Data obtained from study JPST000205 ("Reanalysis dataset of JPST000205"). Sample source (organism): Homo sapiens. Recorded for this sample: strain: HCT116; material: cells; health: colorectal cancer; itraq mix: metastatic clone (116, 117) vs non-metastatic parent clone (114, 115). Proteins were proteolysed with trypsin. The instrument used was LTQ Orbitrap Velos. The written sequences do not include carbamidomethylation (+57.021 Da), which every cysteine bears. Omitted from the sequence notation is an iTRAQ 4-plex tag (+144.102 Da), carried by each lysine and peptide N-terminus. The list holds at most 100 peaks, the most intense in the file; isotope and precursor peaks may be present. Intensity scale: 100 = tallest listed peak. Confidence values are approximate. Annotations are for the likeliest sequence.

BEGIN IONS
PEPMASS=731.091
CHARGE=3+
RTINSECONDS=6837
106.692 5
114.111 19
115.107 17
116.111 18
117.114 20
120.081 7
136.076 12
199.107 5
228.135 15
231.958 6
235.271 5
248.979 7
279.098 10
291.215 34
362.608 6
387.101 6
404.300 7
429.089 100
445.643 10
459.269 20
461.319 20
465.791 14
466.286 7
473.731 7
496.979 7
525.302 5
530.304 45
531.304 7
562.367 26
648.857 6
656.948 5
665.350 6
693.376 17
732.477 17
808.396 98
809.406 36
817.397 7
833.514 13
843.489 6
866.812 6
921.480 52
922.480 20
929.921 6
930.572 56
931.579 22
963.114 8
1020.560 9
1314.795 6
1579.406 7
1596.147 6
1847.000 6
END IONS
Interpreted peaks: 291.215: y1; 404.300: y2; 461.319: y3; 562.367: y4; 833.514: y7; 930.572: y8; 465.791: y8++; 459.269: b3; 530.304: b4; 693.376: b5; 808.396: b6; 921.480: b7; 1020.560: b8; 199.107: internal-PT; 228.135: internal-NL; 279.098: internal-YD; 136.076: imm. Y; 114.111: reporter; 115.107: reporter; 116.111: reporter; 117.114: reporter; 466.286: y8++ isotope; 531.304: b4 isotope; 809.406: b6 isotope; 922.480: b7 isotope; 931.579: y8 isotope
Ranked matches:
1) SNLAYDIVQLPTGLTGIK 0.99
Modified residues: only the fixed ones
Calculated monoisotopic mass: 2190.2504 Da
Intensity explained: 70%
Bonds covered: 12 of 17
Species: Homo sapiens
Precursor neutral mass: 2190.251 Da
Order not fixed by the main ion series: S1-L3, Q9-L10, T12-L14